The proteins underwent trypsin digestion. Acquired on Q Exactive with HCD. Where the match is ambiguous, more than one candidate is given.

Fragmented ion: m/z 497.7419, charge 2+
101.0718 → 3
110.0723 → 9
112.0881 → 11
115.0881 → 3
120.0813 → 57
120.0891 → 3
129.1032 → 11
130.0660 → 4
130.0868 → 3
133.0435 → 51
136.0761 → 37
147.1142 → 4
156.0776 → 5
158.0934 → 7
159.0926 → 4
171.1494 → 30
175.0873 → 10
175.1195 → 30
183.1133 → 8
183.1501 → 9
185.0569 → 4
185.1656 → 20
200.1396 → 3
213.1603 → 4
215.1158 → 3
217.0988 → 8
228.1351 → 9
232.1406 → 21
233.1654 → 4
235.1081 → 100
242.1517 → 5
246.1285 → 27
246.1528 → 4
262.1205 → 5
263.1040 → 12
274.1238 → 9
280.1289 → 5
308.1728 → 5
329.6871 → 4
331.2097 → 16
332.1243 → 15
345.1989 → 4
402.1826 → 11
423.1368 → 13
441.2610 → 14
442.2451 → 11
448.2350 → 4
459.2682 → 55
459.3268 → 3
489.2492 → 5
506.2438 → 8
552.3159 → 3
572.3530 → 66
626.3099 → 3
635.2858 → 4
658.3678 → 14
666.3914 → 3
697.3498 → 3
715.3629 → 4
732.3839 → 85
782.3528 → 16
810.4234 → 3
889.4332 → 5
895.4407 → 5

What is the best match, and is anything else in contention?
DFC[+57.0215]IQVGR (99%)

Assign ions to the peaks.
101.0718 is immonium Q, 112.0881 is immonium R-NH3, 120.0813 is immonium F, 133.0435 is immonium C(cam), 158.0934 is y1-NH3, 175.1195 is y1, 200.1396 is internal QV-CO, 215.1158 is y2-NH3, 228.1351 is internal QV, 232.1406 is y2, 235.1081 is a2, 242.1517 is internal IQ, 246.1285 is internal C[+57.0215]I-CO, 263.1040 is b2, 274.1238 is internal C[+57.0215]I, 331.2097 is y3, 402.1826 is internal C[+57.0215]IQ, 423.1368 is b3, 441.2610 is y4-H2O, 442.2451 is y4-NH3, 459.2682 is y4, 572.3530 is y5, 715.3629 is y6-NH3, 732.3839 is y6

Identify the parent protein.
Putative nucleoside diphosphate kinase (NME2P1, O60361), residues 92 to 99; the same sequence is also encoded elsewhere (other genes: 2).

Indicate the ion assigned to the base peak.
The signal at m/z 235.1081 is annotated a2: the first 2 residues (DF), charge 1+, minus CO.

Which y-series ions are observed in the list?
y1, y2, y3, y4, y5 and y6.

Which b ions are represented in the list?
b2 and b3.